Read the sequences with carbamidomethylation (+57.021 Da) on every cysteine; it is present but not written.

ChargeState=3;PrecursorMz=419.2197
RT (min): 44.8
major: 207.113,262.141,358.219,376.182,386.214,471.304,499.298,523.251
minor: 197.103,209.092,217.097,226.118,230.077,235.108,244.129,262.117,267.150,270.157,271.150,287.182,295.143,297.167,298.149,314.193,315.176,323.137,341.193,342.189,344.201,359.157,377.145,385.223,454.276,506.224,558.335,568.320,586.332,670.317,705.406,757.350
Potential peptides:
* RGTALSFFNDK | near certain, 99%
Modifications: none
Formula: C56H86N16O17
Error: +1.3 ppm
Backbone bonds with an ion: 7 of 10
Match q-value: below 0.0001
Organism: Leishmania mexicana
Residues whose order the peaks leave open: R1-T3, D10-K11
Peak labels:
262.14  y2
376.18  y3
523.25  y4
670.32  y5
757.35  y6
315.18  b3
386.21  b4
499.30  b5
586.33  b6
244.13  y2-H2O
359.16  y3-NH3
506.22  y4-NH3
197.10  b2-NH3
297.17  b3-H2O
298.15  b3-NH3
568.32  b6-H2O
287.18  a3
358.22  a4
471.30  a5
558.34  a6
207.11  internal-SF-CO
217.10  internal-SF-H2O
230.08  internal-ND
235.11  internal-SF
262.12  internal-FN
267.15  internal-FF-CO
295.14  internal-FF
377.15  internal-FND

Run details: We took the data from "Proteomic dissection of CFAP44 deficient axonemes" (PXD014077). The sample derives from Leishmania mexicana MHOM/GT/2001/U1103. The sample: strain: MHOM/GT/2001/U1103 Cas9 T7; material: flagellar skeletons (axonemes) of promastigotes; genotype: parental (Cas9 T7); extract: detergent- and salt-insoluble flagellar skeleton fraction. Proteolytic enzyme: trypsin. Instrument = Q Exactive; fragmentation = HCD.